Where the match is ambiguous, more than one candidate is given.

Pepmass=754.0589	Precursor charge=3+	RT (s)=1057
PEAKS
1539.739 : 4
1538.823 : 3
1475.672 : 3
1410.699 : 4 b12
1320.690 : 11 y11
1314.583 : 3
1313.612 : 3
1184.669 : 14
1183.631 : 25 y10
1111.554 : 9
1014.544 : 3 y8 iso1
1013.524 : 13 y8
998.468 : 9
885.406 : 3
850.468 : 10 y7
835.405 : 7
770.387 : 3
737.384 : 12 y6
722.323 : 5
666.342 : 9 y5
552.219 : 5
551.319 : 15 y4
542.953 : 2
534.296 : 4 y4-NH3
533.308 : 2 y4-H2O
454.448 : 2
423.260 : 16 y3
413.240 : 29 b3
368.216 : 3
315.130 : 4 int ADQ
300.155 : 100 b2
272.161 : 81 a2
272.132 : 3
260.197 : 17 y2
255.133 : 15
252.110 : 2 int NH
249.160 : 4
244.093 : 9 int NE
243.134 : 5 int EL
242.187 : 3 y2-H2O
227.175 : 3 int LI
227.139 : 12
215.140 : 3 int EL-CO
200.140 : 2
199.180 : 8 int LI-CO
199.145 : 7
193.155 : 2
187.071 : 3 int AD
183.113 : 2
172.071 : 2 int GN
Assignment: (cam)-IELIGNENHGLYLADQYIK (confidence 70%)

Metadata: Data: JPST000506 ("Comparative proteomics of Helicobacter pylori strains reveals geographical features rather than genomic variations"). Experimental condition: organism: Helicobacter pylori. Cleaved with trypsin.